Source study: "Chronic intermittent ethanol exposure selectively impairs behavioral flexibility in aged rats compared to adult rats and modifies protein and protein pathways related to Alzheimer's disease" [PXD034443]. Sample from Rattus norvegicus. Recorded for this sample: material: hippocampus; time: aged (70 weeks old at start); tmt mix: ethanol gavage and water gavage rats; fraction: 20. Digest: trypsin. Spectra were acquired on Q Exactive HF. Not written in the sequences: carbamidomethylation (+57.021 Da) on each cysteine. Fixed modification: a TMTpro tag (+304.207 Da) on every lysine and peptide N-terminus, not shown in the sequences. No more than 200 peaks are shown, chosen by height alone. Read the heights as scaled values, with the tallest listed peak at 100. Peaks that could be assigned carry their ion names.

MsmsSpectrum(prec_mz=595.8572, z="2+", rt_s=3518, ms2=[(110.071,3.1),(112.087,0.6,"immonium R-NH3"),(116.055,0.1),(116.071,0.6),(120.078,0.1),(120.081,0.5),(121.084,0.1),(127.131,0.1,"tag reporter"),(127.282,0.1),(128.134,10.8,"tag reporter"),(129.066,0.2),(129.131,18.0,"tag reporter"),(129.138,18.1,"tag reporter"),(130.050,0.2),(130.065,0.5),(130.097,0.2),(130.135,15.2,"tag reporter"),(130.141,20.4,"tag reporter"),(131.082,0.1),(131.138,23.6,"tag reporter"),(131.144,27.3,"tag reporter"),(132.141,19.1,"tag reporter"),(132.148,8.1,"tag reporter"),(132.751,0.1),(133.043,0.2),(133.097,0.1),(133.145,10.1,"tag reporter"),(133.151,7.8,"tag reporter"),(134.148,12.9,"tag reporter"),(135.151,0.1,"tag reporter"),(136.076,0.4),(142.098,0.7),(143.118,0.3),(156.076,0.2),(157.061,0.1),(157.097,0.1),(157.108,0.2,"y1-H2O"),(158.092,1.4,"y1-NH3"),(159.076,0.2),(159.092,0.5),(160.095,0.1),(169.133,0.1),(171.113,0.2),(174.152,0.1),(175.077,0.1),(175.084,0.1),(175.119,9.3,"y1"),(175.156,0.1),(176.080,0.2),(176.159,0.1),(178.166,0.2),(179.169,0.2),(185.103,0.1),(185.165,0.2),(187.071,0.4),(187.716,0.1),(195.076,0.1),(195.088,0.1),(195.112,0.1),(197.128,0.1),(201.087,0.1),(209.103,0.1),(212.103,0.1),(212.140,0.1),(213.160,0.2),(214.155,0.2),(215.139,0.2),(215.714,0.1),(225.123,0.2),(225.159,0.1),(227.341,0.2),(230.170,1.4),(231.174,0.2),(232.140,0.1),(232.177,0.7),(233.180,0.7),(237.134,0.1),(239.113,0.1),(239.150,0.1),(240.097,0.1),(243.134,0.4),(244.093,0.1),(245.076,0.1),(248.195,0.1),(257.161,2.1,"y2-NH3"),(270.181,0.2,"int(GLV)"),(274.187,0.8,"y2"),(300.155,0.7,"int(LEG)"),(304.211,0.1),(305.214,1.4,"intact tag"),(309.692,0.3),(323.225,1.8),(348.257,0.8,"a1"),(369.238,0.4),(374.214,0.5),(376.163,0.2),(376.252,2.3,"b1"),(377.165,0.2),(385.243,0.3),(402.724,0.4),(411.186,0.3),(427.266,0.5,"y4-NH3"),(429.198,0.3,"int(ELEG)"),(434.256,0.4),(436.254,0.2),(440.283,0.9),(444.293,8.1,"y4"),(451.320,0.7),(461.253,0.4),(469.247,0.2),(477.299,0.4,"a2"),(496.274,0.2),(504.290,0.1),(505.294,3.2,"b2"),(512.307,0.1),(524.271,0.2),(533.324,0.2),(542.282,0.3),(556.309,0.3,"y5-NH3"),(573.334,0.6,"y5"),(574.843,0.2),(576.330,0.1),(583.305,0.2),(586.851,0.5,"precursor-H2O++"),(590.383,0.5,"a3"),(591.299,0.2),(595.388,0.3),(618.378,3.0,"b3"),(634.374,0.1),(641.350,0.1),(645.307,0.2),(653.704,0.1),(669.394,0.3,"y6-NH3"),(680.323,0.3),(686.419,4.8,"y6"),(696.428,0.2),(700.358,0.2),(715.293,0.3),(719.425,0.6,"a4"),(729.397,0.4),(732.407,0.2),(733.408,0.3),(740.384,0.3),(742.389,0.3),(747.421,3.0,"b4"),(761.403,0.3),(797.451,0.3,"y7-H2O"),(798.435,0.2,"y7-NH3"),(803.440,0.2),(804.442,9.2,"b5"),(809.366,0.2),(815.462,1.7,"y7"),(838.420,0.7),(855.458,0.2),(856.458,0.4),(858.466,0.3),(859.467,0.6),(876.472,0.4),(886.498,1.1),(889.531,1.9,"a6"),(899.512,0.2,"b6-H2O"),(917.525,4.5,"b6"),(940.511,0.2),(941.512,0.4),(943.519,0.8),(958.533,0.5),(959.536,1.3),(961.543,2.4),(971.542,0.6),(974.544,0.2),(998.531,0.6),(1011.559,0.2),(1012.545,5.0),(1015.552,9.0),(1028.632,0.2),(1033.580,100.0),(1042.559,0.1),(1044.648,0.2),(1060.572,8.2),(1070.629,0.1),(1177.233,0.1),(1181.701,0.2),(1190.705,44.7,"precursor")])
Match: AELEGLVR
Confidence in the match: confident, 99%
Chemical formula: C46[13C]7H92N12[15N]2O16; Monoisotopic mass: 1189.6991 Da; Matched intensity: 65%; Cleavages seen: 7 of 7; Precursor neutral mass: 1189.700 Da; Residues the ladder does not order: none